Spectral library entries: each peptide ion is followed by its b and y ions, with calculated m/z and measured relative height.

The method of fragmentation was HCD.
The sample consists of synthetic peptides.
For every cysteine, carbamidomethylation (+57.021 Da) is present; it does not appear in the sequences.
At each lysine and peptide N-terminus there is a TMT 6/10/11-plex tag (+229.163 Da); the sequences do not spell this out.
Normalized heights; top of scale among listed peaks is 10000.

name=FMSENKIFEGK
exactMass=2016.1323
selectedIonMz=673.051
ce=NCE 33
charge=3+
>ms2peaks
(433.30, 5000) <y2>
(598.33, 5000) <b6^2>
(647.40, 5000) <y7^2>
(654.87, 10000) <b7^2>
(709.41, 10000) <y4>
(820.96, 5000) <y10^2>

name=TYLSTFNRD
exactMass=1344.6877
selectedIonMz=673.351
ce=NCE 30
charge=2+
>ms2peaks
(290.15, 600) <y2>
(331.22, 5098) <b1>
(404.19, 500) <y3>
(494.28, 3101) <b2>
(551.26, 600) <y4>
(606.83, 10000) <b8^2>
(694.40, 2800) <b4>
(739.34, 2600) <y6>
(795.45, 3701) <b5>
(852.42, 1500) <y7>
(942.51, 2300) <b6>
(1015.48, 3601) <y8>
(1056.56, 1200) <b7>

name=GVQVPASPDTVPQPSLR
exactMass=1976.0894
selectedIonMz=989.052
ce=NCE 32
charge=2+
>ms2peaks
(175.12, 968) <y1>
(287.19, 968) <b1>
(386.26, 2581) <b2>
(472.29, 968) <y4>
(514.32, 9355) <b3>
(613.39, 9033) <b4>
(697.40, 2581) <y6>
(781.48, 968) <b6>
(796.47, 323) <y7>
(868.51, 1613) <b7>
(897.52, 4517) <y8>
(1080.59, 1613) <b9>
(1109.59, 1613) <y10>
(1181.64, 645) <b10>
(1196.63, 645) <y11>
(1267.66, 645) <y12>
(1280.70, 1290) <b11>
(1364.72, 10000) <y13>
(1463.79, 1290) <y14>
(1591.84, 645) <y15>

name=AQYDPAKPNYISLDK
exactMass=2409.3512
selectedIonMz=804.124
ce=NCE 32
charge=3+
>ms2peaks
(301.21, 1100) <b1>
(376.28, 3401) <y1>
(429.27, 1000) <b2>
(491.30, 700) <y2>
(589.83, 200) <y8^2>
(592.33, 500) <b3>
(604.39, 500) <y3>
(616.86, 5400) <b7^2>
(665.38, 100) <b8^2>
(691.42, 2300) <y4>
(707.36, 8599) <b4>
(722.40, 1000) <b9^2>
(768.46, 700) <y9^2>
(803.94, 4500) <b10^2>
(852.51, 10000) <y11^2>
(860.48, 1200) <b11^2>
(875.45, 400) <b6>
(903.99, 500) <b12^2>
(910.02, 400) <y12^2>
(960.54, 200) <b13^2>
(967.57, 400) <y6>
(991.55, 300) <y13^2>
(1018.05, 1300) <b14^2>
(1055.58, 400) <y14^2>
(1081.61, 200) <y7>
(1178.66, 2700) <y8>
(1232.70, 400) <b7>
(1329.76, 200) <b8>

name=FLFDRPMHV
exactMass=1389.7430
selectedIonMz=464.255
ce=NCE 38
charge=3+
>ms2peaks
(118.09, 2100) <y1>
(255.15, 3201) <y2>
(320.17, 500) <y5^2>
(377.24, 5200) <b1>
(386.19, 400) <y3>
(451.22, 100) <y7^2>
(454.76, 7700) <b5^2>
(483.24, 600) <y4>
(490.32, 4600) <b2>
(503.29, 3201) <b6^2>
(507.76, 100) <y8^2>
(568.81, 10000) <b7^2>
(637.34, 1500) <b8^2>
(752.42, 3601) <b4>
(754.37, 400) <y6>
(901.43, 600) <y7>
(1005.57, 300) <b6>
(1014.52, 500) <y8>
(1136.61, 300) <b7>

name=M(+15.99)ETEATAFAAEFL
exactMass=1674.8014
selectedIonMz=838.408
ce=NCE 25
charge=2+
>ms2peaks
(132.10, 1290) <y1>
(279.17, 6772) <y2>
(479.25, 645) <y4>
(550.29, 968) <y5>
(736.34, 1612) <b4>
(807.38, 1612) <b5>
(908.42, 2581) <b6>
(979.46, 10000) <b7>
(1126.53, 5807) <b8>
(1197.57, 4516) <b9>
(1268.60, 2581) <b10>
(1397.65, 4193) <b11>

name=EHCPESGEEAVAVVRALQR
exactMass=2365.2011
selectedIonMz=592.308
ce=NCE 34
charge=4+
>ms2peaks
(175.12, 900) <y1>
(248.64, 1000) <b2^2>
(328.65, 5698) <b3^2>
(359.21, 1400) <b1>
(377.18, 400) <b4^2>
(421.27, 200) <y7^2>
(441.70, 4299) <b5^2>
(456.79, 700) <y8^2>
(485.22, 1000) <b6^2>
(487.30, 300) <y4>
(496.27, 6899) <b2>
(506.32, 700) <y9^2>
(513.73, 400) <b7^2>
(541.84, 2100) <y10^2>
(570.98, 5400) <y16^3>
(578.25, 700) <b8^2>
(606.36, 2600) <y11^2>
(624.32, 1100) <y17^3>
(642.77, 700) <b9^2>
(656.30, 4900) <b3>
(670.89, 1100) <y12^2>
(678.29, 500) <b10^2>
(699.40, 4900) <y13^2>
(727.82, 100) <b11^2>
(742.91, 10000) <y14^2>
(807.43, 2300) <y15^2>
(855.96, 5400) <y16^2>
(882.40, 100) <b5>
(935.98, 100) <y17^2>

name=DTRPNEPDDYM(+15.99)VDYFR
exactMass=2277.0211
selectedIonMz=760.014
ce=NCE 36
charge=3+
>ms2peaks
(175.12, 3101) <y1>
(301.68, 800) <b3^2>
(322.19, 500) <y2>
(345.20, 3501) <b1>
(407.22, 600) <b5^2>
(446.24, 400) <b2>
(471.75, 2500) <b6^2>
(485.25, 6802) <y3>
(520.27, 300) <b7^2>
(577.79, 4399) <b8^2>
(600.28, 800) <y4>
(602.35, 500) <b3>
(635.30, 10000) <b9^2>
(668.78, 100) <y10^2>
(699.35, 900) <y5>
(716.83, 2100) <b10^2>
(790.35, 900) <b11^2>
(813.44, 100) <b5>
(839.88, 100) <b12^2>
(846.38, 100) <y6>
(897.40, 1200) <b13^2>
(942.48, 400) <b6>
(967.42, 400) <y15^2>
(978.93, 100) <b14^2>
(1009.44, 500) <y7>
(1124.47, 300) <y8>
(1154.56, 100) <b8>
(1269.59, 300) <b9>
(1336.55, 300) <y10>

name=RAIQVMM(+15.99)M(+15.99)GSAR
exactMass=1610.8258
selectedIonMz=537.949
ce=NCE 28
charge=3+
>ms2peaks
(175.12, 8936) <y1>
(193.64, 1702) <b1^2>
(229.16, 1702) <b2^2>
(246.16, 1277) <y2>
(285.70, 1277) <b3^2>
(333.19, 638) <y3>
(349.73, 10000) <b4^2>
(386.27, 1064) <b1>
(390.21, 6172) <y4>
(399.26, 7236) <b5^2>
(408.16, 425) <y7^2>
(464.78, 6382) <b6^2>
(570.39, 1915) <b3>
(640.33, 851) <b9^2>
(683.85, 851) <b10^2>
(698.45, 3403) <b4>
(719.36, 1702) <b11^2>
(797.52, 2766) <b5>
(815.32, 851) <y7>
(928.56, 1064) <b6>